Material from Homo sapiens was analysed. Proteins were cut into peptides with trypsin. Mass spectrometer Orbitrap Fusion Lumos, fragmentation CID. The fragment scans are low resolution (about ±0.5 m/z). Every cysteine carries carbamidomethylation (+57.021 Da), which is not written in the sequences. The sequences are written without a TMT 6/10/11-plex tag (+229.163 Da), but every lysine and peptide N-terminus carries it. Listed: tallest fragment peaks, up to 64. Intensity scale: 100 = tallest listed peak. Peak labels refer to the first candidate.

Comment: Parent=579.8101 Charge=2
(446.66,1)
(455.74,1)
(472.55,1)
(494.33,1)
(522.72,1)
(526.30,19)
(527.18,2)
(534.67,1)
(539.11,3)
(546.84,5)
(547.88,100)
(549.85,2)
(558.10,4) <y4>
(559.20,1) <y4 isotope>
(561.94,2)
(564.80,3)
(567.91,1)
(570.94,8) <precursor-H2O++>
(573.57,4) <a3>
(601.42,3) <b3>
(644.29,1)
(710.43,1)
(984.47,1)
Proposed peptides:
1. ELEHM(+15.99)VR [0.90]
PTMs: oxidation on M5 | Elemental formula: C46[13C]4H84N13[15N]O15S | Theoretical neutral mass: 1157.6066 Da | Mass error: -0.8 ppm | Intensity explained: 12% | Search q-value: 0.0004 | From protein: D-aminoacyl-tRNA deacylase 1 (DTD1, Q8TEA8) | Residues: 41-47 | Order taken from the database: E1-E3, H4-R7